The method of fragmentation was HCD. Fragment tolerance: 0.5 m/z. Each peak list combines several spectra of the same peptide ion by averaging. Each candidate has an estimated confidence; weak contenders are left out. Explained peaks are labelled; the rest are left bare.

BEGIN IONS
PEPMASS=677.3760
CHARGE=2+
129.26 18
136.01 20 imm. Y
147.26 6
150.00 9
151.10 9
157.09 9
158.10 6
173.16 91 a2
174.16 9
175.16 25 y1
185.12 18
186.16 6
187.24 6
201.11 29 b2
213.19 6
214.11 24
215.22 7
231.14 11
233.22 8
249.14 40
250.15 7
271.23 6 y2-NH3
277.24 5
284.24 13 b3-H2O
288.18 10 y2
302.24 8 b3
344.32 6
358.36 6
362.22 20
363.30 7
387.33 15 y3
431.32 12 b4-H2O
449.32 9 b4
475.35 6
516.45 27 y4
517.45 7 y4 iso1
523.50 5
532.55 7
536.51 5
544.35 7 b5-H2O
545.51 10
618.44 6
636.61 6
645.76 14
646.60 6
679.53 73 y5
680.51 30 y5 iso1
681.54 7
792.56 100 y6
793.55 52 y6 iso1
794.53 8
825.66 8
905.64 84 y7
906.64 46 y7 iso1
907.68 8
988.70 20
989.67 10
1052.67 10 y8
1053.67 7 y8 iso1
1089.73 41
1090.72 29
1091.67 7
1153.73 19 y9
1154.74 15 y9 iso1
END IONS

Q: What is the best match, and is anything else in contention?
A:
1. TVTM[Oxidation]ILYEVLR	confident, 99%